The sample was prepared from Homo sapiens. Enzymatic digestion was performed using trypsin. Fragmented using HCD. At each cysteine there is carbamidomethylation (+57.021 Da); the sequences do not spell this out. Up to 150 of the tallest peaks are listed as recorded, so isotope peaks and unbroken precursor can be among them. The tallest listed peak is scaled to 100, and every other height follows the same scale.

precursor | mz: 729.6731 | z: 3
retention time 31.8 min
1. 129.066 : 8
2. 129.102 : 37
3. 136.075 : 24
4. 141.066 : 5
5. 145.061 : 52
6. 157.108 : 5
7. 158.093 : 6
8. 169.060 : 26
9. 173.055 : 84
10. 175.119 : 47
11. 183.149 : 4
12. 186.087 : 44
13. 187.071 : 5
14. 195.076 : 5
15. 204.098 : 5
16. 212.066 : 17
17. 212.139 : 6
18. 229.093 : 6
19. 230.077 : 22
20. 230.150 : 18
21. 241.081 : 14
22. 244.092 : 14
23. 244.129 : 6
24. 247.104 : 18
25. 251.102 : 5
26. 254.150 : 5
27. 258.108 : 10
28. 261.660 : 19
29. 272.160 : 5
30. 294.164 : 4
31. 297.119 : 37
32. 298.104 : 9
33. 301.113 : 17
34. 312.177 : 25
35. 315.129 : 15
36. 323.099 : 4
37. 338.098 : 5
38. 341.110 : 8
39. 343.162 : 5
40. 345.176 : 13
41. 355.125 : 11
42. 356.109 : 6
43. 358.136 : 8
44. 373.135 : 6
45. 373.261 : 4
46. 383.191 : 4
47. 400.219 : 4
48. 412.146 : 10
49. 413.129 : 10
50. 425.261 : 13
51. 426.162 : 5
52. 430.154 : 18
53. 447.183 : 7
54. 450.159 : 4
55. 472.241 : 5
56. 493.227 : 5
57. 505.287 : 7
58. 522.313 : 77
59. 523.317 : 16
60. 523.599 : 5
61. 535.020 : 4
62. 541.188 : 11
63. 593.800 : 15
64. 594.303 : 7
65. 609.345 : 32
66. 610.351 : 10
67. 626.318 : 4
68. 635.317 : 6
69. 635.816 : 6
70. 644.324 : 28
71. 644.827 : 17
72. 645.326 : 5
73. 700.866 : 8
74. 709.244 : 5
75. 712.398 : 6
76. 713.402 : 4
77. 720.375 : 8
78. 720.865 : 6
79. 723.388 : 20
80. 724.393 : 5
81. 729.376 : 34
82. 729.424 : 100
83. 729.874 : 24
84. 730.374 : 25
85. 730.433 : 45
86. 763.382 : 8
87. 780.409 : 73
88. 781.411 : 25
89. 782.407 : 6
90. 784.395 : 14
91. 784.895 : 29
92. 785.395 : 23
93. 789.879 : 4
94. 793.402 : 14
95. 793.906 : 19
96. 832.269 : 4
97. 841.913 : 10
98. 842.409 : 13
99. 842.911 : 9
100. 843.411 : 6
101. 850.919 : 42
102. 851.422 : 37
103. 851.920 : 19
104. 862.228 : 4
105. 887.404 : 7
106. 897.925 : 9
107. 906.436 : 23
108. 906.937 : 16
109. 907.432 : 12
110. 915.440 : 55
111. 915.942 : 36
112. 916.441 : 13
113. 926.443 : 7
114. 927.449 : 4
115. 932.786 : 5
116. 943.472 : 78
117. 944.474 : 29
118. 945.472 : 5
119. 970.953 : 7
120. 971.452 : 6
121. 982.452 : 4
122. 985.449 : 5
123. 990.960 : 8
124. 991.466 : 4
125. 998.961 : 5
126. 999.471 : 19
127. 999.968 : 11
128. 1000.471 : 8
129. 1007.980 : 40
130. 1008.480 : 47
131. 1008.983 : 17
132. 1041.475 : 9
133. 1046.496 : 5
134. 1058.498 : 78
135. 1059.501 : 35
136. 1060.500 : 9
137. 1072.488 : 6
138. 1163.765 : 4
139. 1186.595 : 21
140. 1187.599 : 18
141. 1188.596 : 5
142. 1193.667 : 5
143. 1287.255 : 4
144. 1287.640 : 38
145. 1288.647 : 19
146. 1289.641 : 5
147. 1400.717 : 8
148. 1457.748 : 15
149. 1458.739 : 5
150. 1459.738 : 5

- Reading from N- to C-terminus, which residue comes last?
  That is arginine (R).

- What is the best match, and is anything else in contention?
  (+43.01)-EGQEDQGLTKDYGNSPLHR (99%)

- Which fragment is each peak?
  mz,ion
136.075,imm Y
145.061,a1
157.108,y1-H2O
158.093,y1-NH3
173.055,b1
175.119,y1
186.087,int(GQ)
212.066,b2-H2O
212.139,int(TK-H2O)
230.077,b2
230.150,int(TK)
244.092,int(DQ)
244.129,int(KD)
254.150,int(GLT-H2O)
258.108,int(QE)
261.660,y4++
272.160,int(GLT)
297.119,int(GQE-H2O)
301.113,int(DQG)
312.177,y2
315.129,int(GQE)
341.110,b3-NH3
345.176,int(TKD)
355.125,int(QED-H2O)
358.136,b3
373.135,int(QED)
400.219,int(QGLT)
425.261,y3
430.154,int(GQED)
450.159,int(DYGN)
472.241,y8++
505.287,y4-NH3
522.313,y4
523.317,y4 iso1
593.800,y10++
594.303,y10++ iso1
609.345,y5
610.351,y5 iso1
635.317,y11-H2O++
635.816,y11-H2O++ iso1
644.324,y11++
644.827,y11++ iso1
645.326,y11++ iso2
700.866,y12++
720.375,y13-H2O++
720.865,y13-NH3++
723.388,y6
724.393,y6 iso1
763.382,y7-NH3
780.409,y7
781.411,y7 iso1
782.407,y7 iso2
784.395,y14-H2O++
784.895,y14-NH3++
785.395,y14-NH3++ iso1
793.402,y14++
793.906,y14++ iso1
841.913,y15-H2O++
842.409,y15-NH3++
842.911,y15-NH3++ iso1
843.411,y15-NH3++ iso2
850.919,y15++
851.422,y15++ iso1
851.920,y15++ iso2
906.436,y16-H2O++
906.937,y16-H2O++ iso1
907.432,y16-H2O++ iso2
915.440,y16++
915.942,y16++ iso1
916.441,y16++ iso2
926.443,y8-NH3
927.449,y8-NH3 iso1
943.472,y8
944.474,y8 iso1
945.472,y8 iso2
970.953,y17-NH3++
971.452,y17-NH3++ iso1
999.471,y18-NH3++
999.968,y18-NH3++ iso1
1000.471,y18-NH3++ iso2
1007.980,y18++
1008.480,y18++ iso1
1008.983,y18++ iso2
1041.475,y9-NH3
1058.498,y9
1059.501,y9 iso1
1060.500,y9 iso2
1186.595,y10
1187.599,y10 iso1
1188.596,y10 iso2
1287.640,y11
1288.647,y11 iso1
1289.641,y11 iso2
1400.717,y12
1457.748,y13
1458.739,y13 iso1
1459.738,y13 iso2